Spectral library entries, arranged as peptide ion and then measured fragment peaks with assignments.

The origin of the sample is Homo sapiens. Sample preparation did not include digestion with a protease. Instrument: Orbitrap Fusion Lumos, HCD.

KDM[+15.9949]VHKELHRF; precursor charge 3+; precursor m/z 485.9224
{110.07, 27} = Imm-H
{120.08, 10} = Imm-F
{127.09, 15}
{129.07, 11}
{129.10, 100}
{136.08, 11}
{143.12, 17}
{147.11, 14}
{155.08, 19}
{157.13, 16}
{159.08, 19}
{171.08, 11}
{173.09, 9}
{187.07, 9}
{212.10, 13}
{215.14, 9}
{226.12, 11} = b2-H2O
{230.11, 12}
{240.13, 9}
{283.14, 14}
{287.17, 15}
{301.15, 11}
{335.70, 47}
{349.73, 11}
{369.68, 10} = b6-NH3 2+
{415.24, 16} = y6 2+
{428.75, 18}
{431.22, 17}
{436.90, 22}
{441.25, 10}
{450.26, 20}
{458.25, 11}
{458.91, 33}
{459.25, 43} = y3
{464.59, 23} = precursor-CH4SO 3+
{476.29, 11}
{480.25, 53} = precursor-NH3 3+
{483.77, 16} = y7 2+
{499.94, 9}
{538.28, 29}
{561.96, 19}
{569.31, 15}
{570.32, 23}
{572.33, 40} = y4
{574.82, 10} = y9-CH4SO 2+
{580.97, 41}
{587.34, 12}
{590.80, 10}
{604.65, 28}
{606.82, 13} = y9 2+
{614.35, 10}
{622.35, 9}
{623.65, 27}
{627.30, 15} = b5
{632.33, 38} = y10-CH4SO 2+
{643.34, 9}
{664.33, 32} = y10 2+
{670.39, 62}
{701.37, 62} = y5
{741.43, 14}
{753.38, 9}
{757.39, 9}
{823.43, 9}
{829.47, 32} = y6
ID confidence: high, 99%

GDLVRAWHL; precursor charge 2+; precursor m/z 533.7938
{110.07, 27} = Imm-H
{120.08, 14}
{129.10, 9}
{130.07, 6}
{132.10, 4} = y1
{136.08, 12}
{156.08, 7}
{166.05, 7}
{166.09, 4}
{173.06, 3} = b2
{173.13, 5}
{182.08, 3}
{187.14, 15}
{201.12, 4}
{207.11, 5}
{215.14, 5}
{216.10, 4}
{222.10, 8}
{251.15, 5} = y2-H2O
{263.14, 6}
{269.16, 28} = y2
{276.13, 3}
{279.14, 4}
{286.14, 7} = b3
{368.22, 14}
{382.22, 4}
{385.72, 4}
{391.23, 5} = y6 2+
{431.74, 5}
{445.74, 12}
{446.76, 3}
{447.26, 18}
{447.77, 29} = y7 2+
{454.25, 100}
{454.31, 4}
{455.24, 2} = y3
{460.26, 3}
{468.25, 37} = b8 2+
{477.25, 29}
{505.28, 3} = y8 2+
{523.29, 3}
{524.79, 5} = precursor-H2O 2+
{526.28, 3} = y4
{541.31, 6} = b5
{584.35, 3} = a6
{602.33, 4}
{612.35, 10} = b6
{622.36, 3}
{626.38, 5}
{629.37, 4}
{665.35, 5} = y5-NH3
{682.38, 9} = y5
{686.40, 6}
{758.43, 5}
{764.42, 3} = y6-NH3
{770.43, 20} = a7
{781.45, 11} = y6
{798.43, 60} = b7
{806.43, 3}
{851.47, 5}
{852.45, 9}
{894.53, 4} = y7
{935.48, 11} = b8
{953.50, 3}
ID confidence: high, 99%

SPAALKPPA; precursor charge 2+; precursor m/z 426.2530
{110.07, 6}
{115.09, 2} = internal-AA-CO
{120.08, 9}
{123.12, 2}
{127.09, 2}
{129.05, 2}
{129.10, 26}
{131.07, 4}
{136.06, 2}
{136.08, 19}
{141.10, 7}
{143.08, 3} = internal-AA
{143.09, 3}
{149.08, 2}
{157.10, 33} = a2
{165.05, 9}
{166.05, 4}
{169.10, 8} = y2-H2O
{182.05, 3}
{182.08, 9}
{184.17, 2}
{185.09, 23} = b2
{187.07, 2}
{187.11, 14} = y2
{187.14, 3}
{188.10, 4}
{195.11, 2} = internal-PP
{216.10, 2}
{226.15, 2} = internal-KP
{233.16, 4}
{238.12, 5} = b3-H2O
{240.13, 5} = internal-PAA
{242.19, 6} = internal-LK
{256.13, 16} = b3
{256.17, 3} = internal-AAL
{284.16, 100} = y3
{289.69, 2}
{299.17, 2} = a4
{301.13, 4}
{313.12, 5}
{323.21, 2} = internal-KPP
{325.22, 2}
{327.17, 7} = b4
{338.21, 2}
{346.22, 6}
{353.22, 2} = internal-PAAL
{369.21, 5}
{382.74, 30} = y8 2+
{384.26, 5} = internal-AALK
{396.17, 2}
{411.78, 3}
{412.25, 10} = y4
{417.25, 2} = precursor-H2O 2+
{439.20, 2}
{440.25, 2} = b5
{444.99, 3}
{481.31, 6} = internal-PAALK
{525.34, 5} = y5
{565.31, 3}
{578.37, 2} = internal-PAALKP
{596.38, 13} = y6
{623.32, 2}
{625.85, 2}
{667.41, 16} = y7
ID confidence: high, 99%

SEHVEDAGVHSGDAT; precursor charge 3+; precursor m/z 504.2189
{110.07, 43} = Imm-H
{120.07, 67} = y1
{127.09, 7}
{129.10, 24}
{136.06, 9}
{149.04, 9}
{156.08, 8}
{171.08, 8}
{173.09, 10} = y2-H2O
{187.11, 6}
{189.09, 13} = a2
{237.13, 11} = internal-HV
{282.05, 8}
{285.12, 20} = y6-H2O 2+
{299.06, 19}
{300.06, 20}
{336.13, 14} = b3-H2O
{354.14, 61} = b3
{370.69, 11}
{371.19, 12}
{397.15, 17} = internal-HSGD
{398.68, 19} = y9-H2O 2+
{416.04, 20}
{426.19, 20}
{432.17, 7} = y5-H2O
{453.21, 18} = b4
{468.18, 11}
{481.20, 11} = internal-HVED
{483.93, 11}
{492.21, 8}
{498.21, 36} = precursor-H2O 3+
{498.25, 8}
{498.88, 12}
{531.24, 22} = b10 2+
{552.74, 48}
{569.23, 9} = y6-H2O
{570.25, 7} = y12-H2O 2+
{570.30, 13}
{574.75, 10} = b11 2+
{582.25, 10} = b5
{588.26, 19}
{624.27, 13}
{627.32, 8}
{627.81, 21}
{652.27, 12}
{660.78, 100} = b13 2+
{662.84, 19}
{678.34, 7}
{682.30, 7}
{695.31, 6}
{696.30, 27} = b14 2+
{697.28, 30} = b6
{708.33, 9}
{756.34, 9}
{756.84, 11}
{768.32, 11} = b7
{806.37, 8}
{825.34, 25} = b8
{868.34, 30}
{911.39, 6} = y10-H2O
{924.40, 18} = b9
{939.38, 11}
{967.41, 14}
{1038.45, 7}
ID confidence: high, 99%